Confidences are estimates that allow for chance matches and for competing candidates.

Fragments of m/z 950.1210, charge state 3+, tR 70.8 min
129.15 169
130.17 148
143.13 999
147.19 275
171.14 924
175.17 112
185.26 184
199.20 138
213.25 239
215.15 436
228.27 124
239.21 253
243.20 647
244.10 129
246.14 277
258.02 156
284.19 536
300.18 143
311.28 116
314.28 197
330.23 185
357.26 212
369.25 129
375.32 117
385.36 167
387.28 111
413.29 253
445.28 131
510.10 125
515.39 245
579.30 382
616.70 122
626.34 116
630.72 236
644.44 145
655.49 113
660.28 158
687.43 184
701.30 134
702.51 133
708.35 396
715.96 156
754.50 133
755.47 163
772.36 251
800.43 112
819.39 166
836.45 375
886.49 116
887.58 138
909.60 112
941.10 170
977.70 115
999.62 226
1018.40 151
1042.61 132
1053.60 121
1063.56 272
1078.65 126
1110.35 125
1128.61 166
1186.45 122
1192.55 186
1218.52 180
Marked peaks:
  129.15 y1-H2O
  143.13 a2
  147.19 y1
  171.14 b2
  246.14 y2
  284.19 b3
  357.26 y3-H2O
  375.32 y3
  413.29 b4
  579.30 y5
  708.35 y6
  715.96 b13^2
  772.36 b14^2
  819.39 y7-NH3
  836.45 y7
  1053.60 y18^2
  1063.56 y9
  1186.45 b11
  1192.55 y10
  1218.52 y21^2
Potential peptides:
  AVIESENSAERDQ[+0.9840]LLENLQEGM[+15.9949]EVK | 0.55
  AVIESEN[+0.9840]SAERDQLLENLQEGM[+15.9949]EVK | 0.35
The site of the modification is ambiguous.
Observed mass: 2847.341 Da

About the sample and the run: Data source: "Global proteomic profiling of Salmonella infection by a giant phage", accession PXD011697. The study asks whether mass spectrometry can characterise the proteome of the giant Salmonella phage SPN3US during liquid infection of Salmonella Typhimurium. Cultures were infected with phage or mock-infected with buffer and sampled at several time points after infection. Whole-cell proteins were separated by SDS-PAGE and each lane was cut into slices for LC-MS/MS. Enzymatic digestion was performed using trypsin. For these measurements the instrument was Orbitrap Fusion Lumos. The fragment scans are low resolution (about ±0.5 m/z).